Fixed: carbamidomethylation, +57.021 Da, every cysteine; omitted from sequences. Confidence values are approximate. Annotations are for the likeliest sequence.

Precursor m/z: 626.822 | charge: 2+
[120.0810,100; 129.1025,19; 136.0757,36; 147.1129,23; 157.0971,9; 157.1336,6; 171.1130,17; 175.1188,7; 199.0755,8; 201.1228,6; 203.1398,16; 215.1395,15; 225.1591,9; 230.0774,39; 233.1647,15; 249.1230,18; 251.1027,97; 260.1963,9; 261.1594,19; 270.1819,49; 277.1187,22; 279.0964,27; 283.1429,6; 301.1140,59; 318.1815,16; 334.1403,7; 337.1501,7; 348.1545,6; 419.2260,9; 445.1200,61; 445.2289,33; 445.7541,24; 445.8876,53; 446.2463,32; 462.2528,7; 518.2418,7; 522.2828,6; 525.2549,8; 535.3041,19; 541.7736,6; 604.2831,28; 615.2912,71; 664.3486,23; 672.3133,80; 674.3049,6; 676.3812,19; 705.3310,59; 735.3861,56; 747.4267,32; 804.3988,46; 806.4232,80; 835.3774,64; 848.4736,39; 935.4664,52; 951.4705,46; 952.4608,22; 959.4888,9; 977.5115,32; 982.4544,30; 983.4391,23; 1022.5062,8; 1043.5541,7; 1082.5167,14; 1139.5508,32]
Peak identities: {"147.1129": "y(1) +K", "535.3041": "y(5)", "664.3486": "y(6) +E", "735.3861": "y(7) +A", "806.4232": "y(8) +A", "935.4664": "y(9) +E", "1082.5167": "y(10) +F", "541.7736": "y(10)++", "1139.5508": "y(11) +G", "171.1130": "b(2) +LG", "318.1815": "b(3) +F", "129.1025": "y(1)-H2O", "334.1403": "internal GFE", "348.1545": "internal FEA", "120.0810": "imm(F)"}
Match: LGFEAAESSLTK
Assignment confidence: confident
Formula: C55H89N13O20
Matched intensity: 26%
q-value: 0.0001
From protein: BPI fold-containing family B member 1 (BPIFB1, Q8TDL5)
Protein positions: 454-465
Taxon: Homo sapiens
Neutral mass: 1251.629 Da
Peptide ends: one end was not made by the enzyme

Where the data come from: The sample under study is from Homo sapiens. Sample conditions: material: tracheal aspirate; clinical group: intubated premature infant with lung injury. Protease: trypsin. Setup: Q Exactive, HCD.